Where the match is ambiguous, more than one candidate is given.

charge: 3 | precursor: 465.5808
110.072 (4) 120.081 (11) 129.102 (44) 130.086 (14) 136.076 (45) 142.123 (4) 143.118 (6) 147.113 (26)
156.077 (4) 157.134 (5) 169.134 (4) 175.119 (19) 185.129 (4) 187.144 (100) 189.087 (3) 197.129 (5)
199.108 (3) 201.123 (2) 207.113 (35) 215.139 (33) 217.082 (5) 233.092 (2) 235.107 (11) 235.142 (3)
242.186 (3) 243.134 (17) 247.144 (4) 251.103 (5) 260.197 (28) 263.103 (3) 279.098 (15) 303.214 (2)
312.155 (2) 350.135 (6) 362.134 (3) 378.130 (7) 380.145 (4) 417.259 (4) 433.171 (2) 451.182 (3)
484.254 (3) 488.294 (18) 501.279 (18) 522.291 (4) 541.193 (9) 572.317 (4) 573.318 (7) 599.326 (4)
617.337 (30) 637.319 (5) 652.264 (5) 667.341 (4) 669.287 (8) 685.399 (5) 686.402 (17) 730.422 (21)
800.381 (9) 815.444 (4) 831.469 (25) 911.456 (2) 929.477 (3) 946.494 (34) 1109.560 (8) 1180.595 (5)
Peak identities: {"y1 +R": 175.119, "y2 +K": 303.214, "y3 +N": 417.259, "y4 +A": 488.294, "y5 +E": 617.337, "y6 +L": 730.422, "y7 +T": 831.469, "y8 +D": 946.494, "y9 +Y": 1109.560, "y10 +A": 1180.595, "b2 +TL": 215.139, "y5-H2O": 599.326, "y8-NH3": 929.477, "b2-H2O": 197.129, "a2": 187.144, "internal LA-CO": 157.134, "internal LA": 185.129, "internal DT-CO": 189.087, "internal AY-CO": 207.113, "internal DT": 217.082, "internal AY": 235.107, "internal LE": 243.134, "internal YD-CO": 251.103, "internal YD": 279.098, "internal AYD": 350.135, "internal YDT-H2O": 362.134, "internal YDT": 380.145, "internal AYDT": 451.182, "immonium Y": 136.076}
Peptide: TLAYDTLEANKR (confident, 99%)
Mods: none
Molecular formula: C60H99N17O21
Calculated monoisotopic mass: 1393.7201 Da
Share of listed intensity explained: 63%
Bonds covered: 10 of 11
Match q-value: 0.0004
Precursor neutral mass: 1393.721 Da

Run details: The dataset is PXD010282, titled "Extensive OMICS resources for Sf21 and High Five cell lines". The study's record names Spodoptera frugiperda and Trichoplusia ni. The sample: strain: Sf21; material: cells; extract: tryptic peptides, high pH reversed-phase prefractionated; method: MaxQuant Andromeda peak list, HCD FTMS. Proteins were subjected to digestion with trypsin. These are deconvoluted peaks, so an ion of higher charge, the precursor included, can appear at its 1+ m/z.